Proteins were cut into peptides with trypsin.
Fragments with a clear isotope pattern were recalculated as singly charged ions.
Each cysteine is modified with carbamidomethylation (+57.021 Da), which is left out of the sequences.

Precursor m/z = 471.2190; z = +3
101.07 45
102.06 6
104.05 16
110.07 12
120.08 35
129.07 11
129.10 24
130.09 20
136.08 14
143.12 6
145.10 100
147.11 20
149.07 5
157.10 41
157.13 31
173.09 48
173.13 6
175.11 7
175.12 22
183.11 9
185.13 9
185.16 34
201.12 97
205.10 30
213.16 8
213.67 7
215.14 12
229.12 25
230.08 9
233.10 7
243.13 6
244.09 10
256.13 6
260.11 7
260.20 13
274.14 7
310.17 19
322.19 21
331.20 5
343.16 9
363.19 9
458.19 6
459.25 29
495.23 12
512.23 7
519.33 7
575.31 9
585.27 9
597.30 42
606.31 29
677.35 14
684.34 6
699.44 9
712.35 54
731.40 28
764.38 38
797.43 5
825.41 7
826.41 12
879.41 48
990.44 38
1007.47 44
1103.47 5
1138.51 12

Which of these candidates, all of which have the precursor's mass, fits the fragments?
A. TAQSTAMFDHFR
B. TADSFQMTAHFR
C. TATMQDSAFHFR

TATMQDSAFHFR (C).

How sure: very high
Fragment annotation:
175.12	y1
322.19	y2
459.25	y3
606.31	y4
677.35	y5
764.38	y6
879.41	y7
1007.47	y8
1138.51	y9
173.09	b2
274.14	b3
990.44	y8-17
495.23	y8-18^2
256.13	b3-18
145.10	a2
205.10	internal-TM-28
233.10	internal-TM
244.09	internal-QD
260.11	internal-MQ
101.07	imm(Q)
104.05	imm(M)
110.07	imm(H)
120.08	imm(F)